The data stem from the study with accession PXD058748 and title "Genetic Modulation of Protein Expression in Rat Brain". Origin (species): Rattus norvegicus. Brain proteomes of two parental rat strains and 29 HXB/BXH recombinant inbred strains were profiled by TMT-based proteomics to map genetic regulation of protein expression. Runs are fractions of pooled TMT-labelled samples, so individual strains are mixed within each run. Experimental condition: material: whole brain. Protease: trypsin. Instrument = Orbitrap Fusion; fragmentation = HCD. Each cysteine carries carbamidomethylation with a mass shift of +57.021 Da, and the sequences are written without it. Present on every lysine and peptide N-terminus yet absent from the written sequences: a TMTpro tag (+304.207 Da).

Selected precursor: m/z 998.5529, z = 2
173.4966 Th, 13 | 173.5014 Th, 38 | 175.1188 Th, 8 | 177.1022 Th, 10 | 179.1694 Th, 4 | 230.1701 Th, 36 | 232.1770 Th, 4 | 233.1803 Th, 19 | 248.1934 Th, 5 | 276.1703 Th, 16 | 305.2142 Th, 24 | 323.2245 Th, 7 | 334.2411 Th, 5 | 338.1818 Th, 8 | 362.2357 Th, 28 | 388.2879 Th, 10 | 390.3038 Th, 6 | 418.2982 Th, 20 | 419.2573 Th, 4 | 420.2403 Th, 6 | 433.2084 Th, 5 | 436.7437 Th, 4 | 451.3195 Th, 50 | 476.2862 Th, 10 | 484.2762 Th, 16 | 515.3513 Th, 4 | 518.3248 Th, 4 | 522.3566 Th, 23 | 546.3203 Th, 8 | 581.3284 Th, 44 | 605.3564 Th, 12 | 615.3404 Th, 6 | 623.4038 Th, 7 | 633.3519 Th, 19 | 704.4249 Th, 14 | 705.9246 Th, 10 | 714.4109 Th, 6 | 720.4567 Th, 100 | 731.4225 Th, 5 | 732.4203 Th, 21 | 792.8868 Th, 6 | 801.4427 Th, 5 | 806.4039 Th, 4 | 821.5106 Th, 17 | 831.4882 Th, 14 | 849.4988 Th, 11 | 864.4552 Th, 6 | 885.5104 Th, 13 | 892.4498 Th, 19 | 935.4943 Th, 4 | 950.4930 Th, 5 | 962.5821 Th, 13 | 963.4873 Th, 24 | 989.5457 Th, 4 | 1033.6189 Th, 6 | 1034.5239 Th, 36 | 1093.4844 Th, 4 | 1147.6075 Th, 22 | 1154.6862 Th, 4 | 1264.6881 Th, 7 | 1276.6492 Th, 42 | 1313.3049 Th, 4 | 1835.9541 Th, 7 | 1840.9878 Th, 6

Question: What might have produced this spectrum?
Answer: GPSSVCAALEPTAK
Confidence: very strong

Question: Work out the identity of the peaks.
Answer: 720.4567 is y4, 451.3195 is y1, 1276.6492 is b10, 1034.5239 is b8, 362.2357 is b1, 963.4873 is b7, 305.2142 is whole tag, 522.3566 is y2, 1147.6075 is b9, 732.4203 is b5, 892.4498 is b6, 633.3519 is b4, 704.4249 is a5, 831.4882 is y5-H2O, 962.5821 is y6, 605.3564 is a4, 849.4988 is y5, 546.3203 is b3, 1264.6881 is y9, 623.4038 is y3, 714.4109 is b5-H2O, 615.3404 is b4-H2O, 1033.6189 is y7, 864.4552 is a6, 334.2411 is a1, 518.3248 is a3, 989.5457 is prec-H2O(2+), 935.4943 is a7

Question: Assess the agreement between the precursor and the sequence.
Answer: The theoretical value, m/z 998.5551, yields a relative error of -2.2 ppm.

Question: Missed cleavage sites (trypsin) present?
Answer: It has none.

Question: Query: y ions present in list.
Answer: y1, y2, y3, y4, y5, y6, y7 and y9.

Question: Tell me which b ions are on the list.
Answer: b1, b3, b4, b5, b6, b7, b8, b9 and b10.